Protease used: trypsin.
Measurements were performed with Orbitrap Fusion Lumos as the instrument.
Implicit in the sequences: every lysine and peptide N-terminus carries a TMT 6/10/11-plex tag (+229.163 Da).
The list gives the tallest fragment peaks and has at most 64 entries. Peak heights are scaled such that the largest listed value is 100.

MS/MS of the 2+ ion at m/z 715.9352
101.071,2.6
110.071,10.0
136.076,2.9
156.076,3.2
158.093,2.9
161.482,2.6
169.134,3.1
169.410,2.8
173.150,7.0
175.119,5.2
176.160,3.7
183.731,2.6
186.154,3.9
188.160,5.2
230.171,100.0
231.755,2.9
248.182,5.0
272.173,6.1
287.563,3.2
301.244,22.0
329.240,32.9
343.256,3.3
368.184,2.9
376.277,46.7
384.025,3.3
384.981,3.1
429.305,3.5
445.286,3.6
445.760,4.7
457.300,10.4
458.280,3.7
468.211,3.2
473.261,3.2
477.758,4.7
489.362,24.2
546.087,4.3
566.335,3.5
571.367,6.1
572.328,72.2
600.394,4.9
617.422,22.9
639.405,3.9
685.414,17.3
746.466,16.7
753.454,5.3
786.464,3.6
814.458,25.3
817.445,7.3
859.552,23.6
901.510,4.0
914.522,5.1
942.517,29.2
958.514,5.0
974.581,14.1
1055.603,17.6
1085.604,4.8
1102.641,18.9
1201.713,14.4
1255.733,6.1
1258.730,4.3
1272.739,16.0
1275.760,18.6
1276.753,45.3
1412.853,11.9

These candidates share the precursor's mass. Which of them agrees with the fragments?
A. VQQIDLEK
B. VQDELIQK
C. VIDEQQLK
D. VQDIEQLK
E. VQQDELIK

Candidate D. Ion types: b and y; matched: 6 for A, 10 for B, 8 for C, 14 for D and 8 for E.

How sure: 0.99
Peak assignments:
mz,ion
101.071,Imm-Q
230.171,cleaved tag
301.244,a1
329.240,b1
376.277,y1
429.305,a2
457.300,b2
489.362,y2
572.328,b3
600.394,y3-NH3
617.422,y3
685.414,b4
746.466,y4
786.464,a5
814.458,b5
859.552,y5
914.522,a6
942.517,b6
974.581,y6
1055.603,b7
1085.604,y7-NH3
1102.641,y7